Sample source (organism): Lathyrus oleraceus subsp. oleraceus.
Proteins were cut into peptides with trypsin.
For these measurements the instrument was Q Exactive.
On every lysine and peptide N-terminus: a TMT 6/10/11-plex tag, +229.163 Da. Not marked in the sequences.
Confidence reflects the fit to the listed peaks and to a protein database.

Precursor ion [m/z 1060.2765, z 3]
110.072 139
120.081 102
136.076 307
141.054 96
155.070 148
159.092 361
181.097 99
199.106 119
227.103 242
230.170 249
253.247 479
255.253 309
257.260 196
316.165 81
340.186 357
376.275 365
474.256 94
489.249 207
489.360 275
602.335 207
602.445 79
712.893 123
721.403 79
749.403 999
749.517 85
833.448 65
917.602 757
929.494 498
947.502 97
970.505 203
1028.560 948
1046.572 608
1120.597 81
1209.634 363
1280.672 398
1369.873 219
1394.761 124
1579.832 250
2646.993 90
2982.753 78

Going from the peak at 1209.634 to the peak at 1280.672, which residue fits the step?
gap=71.038; residue=alanine (A); residue mass=71.037

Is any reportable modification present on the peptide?
No, there is none to report.

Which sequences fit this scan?
1) GSDIFPTVYALWMVPELLPAFILK (0.99)

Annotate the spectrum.
y1 at 376.275; y2 at 489.360; y3 at 602.445; y4 at 749.517; y6 at 917.602; y10 at 1369.873; b3 at 489.249; b4 at 602.335; b5 at 749.403; b7 at 947.502; b8 at 1046.572; b9 at 1209.634; b10 at 1280.672; b12 at 1579.832; b7-18 at 929.494; b8-18 at 1028.560; a5 at 721.403; int(PT-18) at 181.097; int(PT) at 199.106; int(PE) at 227.103; int(PAF) at 316.165; int(PEL) at 340.186; immonium F at 120.081; immonium Y at 136.076; immonium W at 159.092; intact tag at 230.170

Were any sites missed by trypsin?
The peptide contains none.

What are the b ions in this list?
b3, b4, b5, b7, b8, b9, b10 and b12.